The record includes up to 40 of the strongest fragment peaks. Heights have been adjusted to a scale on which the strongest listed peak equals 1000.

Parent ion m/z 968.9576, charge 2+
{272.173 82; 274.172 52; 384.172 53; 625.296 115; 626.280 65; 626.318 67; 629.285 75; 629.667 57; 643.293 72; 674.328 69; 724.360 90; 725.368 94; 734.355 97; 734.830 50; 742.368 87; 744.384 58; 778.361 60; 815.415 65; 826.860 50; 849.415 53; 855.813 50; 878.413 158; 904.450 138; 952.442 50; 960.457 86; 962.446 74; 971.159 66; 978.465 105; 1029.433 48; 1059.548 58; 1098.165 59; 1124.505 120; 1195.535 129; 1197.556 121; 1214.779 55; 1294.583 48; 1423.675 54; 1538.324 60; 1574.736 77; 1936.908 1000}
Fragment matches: 272.17: y(2) | 625.30: b(7)-18 | 626.28: b(7)-17 | 643.29: b(7) | 724.36: b(8)-18 | 742.37: b(8) | 878.41: y(7) | 960.46: b(10) | 1124.51: y(9) | 1195.54: y(10) | 1936.91: prec
Sequence: IGADGTQVAM[Oxidation]VQFTDDPR
Assignment confidence: 0.90
Mods: oxidation on M10
Mass error: +0.5 ppm
Intensity explained: 51%
Bond coverage: 6 of 17
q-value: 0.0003
Protein: Collagen alpha-1(XIV) chain (Col14a1, Q80X19)
Taxon: Mus musculus
Residues the ladder does not order: I1-Q7, Q12-D16, P17-R18

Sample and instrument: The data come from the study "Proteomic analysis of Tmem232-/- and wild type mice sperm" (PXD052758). This sample is of Mus musculus origin. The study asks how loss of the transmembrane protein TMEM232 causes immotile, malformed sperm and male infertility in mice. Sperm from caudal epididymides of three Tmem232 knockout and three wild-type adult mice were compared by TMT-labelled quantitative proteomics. Sample conditions: material: sperm from caudal epididymis; time: 8 weeks old; multiplexed genotypes: Tmem232 knockout and wild type. The proteins underwent trypsin digestion. MS instrument: timsTOF Pro. Fragment m/z values are singly charged equivalents where a charge could be assigned, and as recorded otherwise.